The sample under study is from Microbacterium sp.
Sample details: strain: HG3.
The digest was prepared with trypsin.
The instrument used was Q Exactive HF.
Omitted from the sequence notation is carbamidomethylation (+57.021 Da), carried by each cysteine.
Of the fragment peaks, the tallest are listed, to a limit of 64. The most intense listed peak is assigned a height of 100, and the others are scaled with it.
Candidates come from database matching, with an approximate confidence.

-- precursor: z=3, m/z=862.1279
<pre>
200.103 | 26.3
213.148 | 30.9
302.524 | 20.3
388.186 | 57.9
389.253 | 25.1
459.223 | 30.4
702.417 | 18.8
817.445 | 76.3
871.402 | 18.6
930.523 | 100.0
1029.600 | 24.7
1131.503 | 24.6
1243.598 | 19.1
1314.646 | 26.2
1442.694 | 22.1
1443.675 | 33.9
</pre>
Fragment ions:
389.253,y3 +LTR
702.417,y6 +ELA
817.445,y7 +D
930.523,y8 +L
1029.600,y9 +V
388.186,b3 +(-17.03)-QYL
459.223,b4 +A
1243.598,b11
1314.646,b12 +A
1442.694,b13 +Q
200.103,internal-AQ
Leading candidate: (-17.03)-QYLALGDRDDLAQLVLDELALTR
Confidence: 0.90
Chemical formula: C114H186N30O38; Theoretical neutral mass: 2583.3544 Da; Intensity explained: 77%; Cleavages seen: 10 of 22; Observed mass: 2583.362 Da